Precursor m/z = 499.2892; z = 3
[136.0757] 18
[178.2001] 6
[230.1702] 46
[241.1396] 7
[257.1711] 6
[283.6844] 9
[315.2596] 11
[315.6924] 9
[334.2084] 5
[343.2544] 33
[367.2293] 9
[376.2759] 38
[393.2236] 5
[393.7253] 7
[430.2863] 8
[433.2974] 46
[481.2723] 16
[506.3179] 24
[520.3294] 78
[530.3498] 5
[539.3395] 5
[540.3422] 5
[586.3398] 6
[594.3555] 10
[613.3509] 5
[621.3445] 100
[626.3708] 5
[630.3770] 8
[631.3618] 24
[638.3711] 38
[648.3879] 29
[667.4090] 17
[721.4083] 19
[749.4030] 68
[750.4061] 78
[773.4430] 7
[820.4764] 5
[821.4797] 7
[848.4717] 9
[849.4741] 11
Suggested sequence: (tmt)-IYDQVQSGK(tmt) (0.99)
Mods: a TMT 6/10/11-plex tag on the N-terminus and a TMT 6/10/11-plex tag on K9
Elemental formula: C61[13C]8H112N14[15N]2O20
Precursor error: +0.7 ppm
Matched intensity: 67%
Neutral mass: 1494.846 Da
Peak identities:
[136.0757] 18 imm. Y
[178.2001] 6 ?
[230.1702] 46 cleaved tag
[241.1396] 7 ?
[257.1711] 6 ?
[283.6844] 9 ?
[315.2596] 11 a1
[315.6924] 9 y4-H2O^2
[334.2084] 5 ?
[343.2544] 33 b1
[367.2293] 9 ?
[376.2759] 38 y1
[393.2236] 5 ?
[393.7253] 7 ?
[430.2863] 8 ?
[433.2974] 46 y2
[481.2723] 16 ?
[506.3179] 24 b2
[520.3294] 78 y3
[530.3498] 5 ?
[539.3395] 5 ?
[540.3422] 5 ?
[586.3398] 6 ?
[594.3555] 10 ?
[613.3509] 5 ?
[621.3445] 100 b3
[626.3708] 5 ?
[630.3770] 8 y4-H2O
[631.3618] 24 y4-NH3
[638.3711] 38 ?
[648.3879] 29 y4
[667.4090] 17 ?
[721.4083] 19 a4
[749.4030] 68 b4
[750.4061] 78 ?
[773.4430] 7 ?
[820.4764] 5 a5
[821.4797] 7 ?
[848.4717] 9 b5
[849.4741] 11 ?

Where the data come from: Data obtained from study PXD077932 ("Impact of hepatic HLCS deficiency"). Material from Mus musculus was analysed. Experimental condition: run type: fraction series; material: liver; genotype: Hlcs floxed; time: 24 h fasted; tmt mix: eGFP-injected control and iCre-injected Hlcs liver knockout; fraction: 5. The proteins had been digested by trypsin. How were the spectra acquired? On Orbitrap Fusion Lumos, using HCD.